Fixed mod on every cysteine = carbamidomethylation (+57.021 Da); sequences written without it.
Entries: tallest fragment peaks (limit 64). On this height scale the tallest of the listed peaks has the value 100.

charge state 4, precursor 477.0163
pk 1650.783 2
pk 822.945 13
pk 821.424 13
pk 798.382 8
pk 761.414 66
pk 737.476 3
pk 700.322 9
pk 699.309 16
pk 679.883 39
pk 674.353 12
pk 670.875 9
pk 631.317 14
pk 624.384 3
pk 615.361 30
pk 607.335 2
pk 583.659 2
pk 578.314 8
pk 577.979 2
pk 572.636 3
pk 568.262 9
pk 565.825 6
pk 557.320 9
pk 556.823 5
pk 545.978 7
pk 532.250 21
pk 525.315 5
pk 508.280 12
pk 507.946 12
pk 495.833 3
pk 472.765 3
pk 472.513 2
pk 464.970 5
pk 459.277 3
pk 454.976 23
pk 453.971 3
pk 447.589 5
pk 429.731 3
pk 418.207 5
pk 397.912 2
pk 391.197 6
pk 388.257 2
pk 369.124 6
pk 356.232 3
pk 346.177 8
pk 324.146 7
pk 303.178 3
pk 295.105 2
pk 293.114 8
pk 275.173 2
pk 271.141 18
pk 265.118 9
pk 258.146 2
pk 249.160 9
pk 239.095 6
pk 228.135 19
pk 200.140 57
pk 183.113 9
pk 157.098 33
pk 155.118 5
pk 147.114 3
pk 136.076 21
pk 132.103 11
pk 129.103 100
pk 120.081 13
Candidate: GVNLYEVQQHLVHLQK
Confidence: very strong, 99%
Modified residues: none
Chemical formula: C86H137N25O24
Calculated mass: 1904.0268 Da
Mass error: +4.9 ppm
Explained intensity: 64%
Protein: Coiled-coil domain-containing protein 40 (CCDC40, Q4G0X9)
Organism: Homo sapiens
Measured neutral mass: 1904.036 Da
Annotation:
pk 1650.783 2 = ?
pk 822.945 13 = ?
pk 821.424 13 = ?
pk 798.382 8 = ?
pk 761.414 66 = y12²⁺
pk 737.476 3 = y6
pk 700.322 9 = ?
pk 699.309 16 = ?
pk 679.883 39 = y11²⁺
pk 674.353 12 = ?
pk 670.875 9 = y11-H2O²⁺
pk 631.317 14 = ?
pk 624.384 3 = y5
pk 615.361 30 = y10²⁺
pk 607.335 2 = ?
pk 583.659 2 = y14³⁺
pk 578.314 8 = ?
pk 577.979 2 = ?
pk 572.636 3 = ?
pk 568.262 9 = ?
pk 565.825 6 = y9²⁺
pk 557.320 9 = y9-NH3²⁺
pk 556.823 5 = ?
pk 545.978 7 = ?
pk 532.250 21 = ?
pk 525.315 5 = y4
pk 508.280 12 = y12³⁺ 13C
pk 507.946 12 = y12³⁺
pk 495.833 3 = ?
pk 472.765 3 = precursor-NH3⁴⁺
pk 472.513 2 = precursor-H2O⁴⁺
pk 464.970 5 = ?
pk 459.277 3 = ?
pk 454.976 23 = ?
pk 453.971 3 = ?
pk 447.589 5 = ?
pk 429.731 3 = ?
pk 418.207 5 = ?
pk 397.912 2 = ?
pk 391.197 6 = NLY internal
pk 388.257 2 = y3
pk 369.124 6 = ?
pk 356.232 3 = ?
pk 346.177 8 = ?
pk 324.146 7 = ?
pk 303.178 3 = ?
pk 295.105 2 = ?
pk 293.114 8 = YE internal
pk 275.173 2 = y2
pk 271.141 18 = b3
pk 265.118 9 = YE-CO internal
pk 258.146 2 = y2-NH3
pk 249.160 9 = ?
pk 239.095 6 = ?
pk 228.135 19 = NL internal
pk 200.140 57 = NL-CO internal
pk 183.113 9 = ?
pk 157.098 33 = b2
pk 155.118 5 = ?
pk 147.114 3 = y1
pk 136.076 21 = immonium Y
pk 132.103 11 = ?
pk 129.103 100 = a2
pk 120.081 13 = ?

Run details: This one is from Homo sapiens. The fragments were produced by HCD.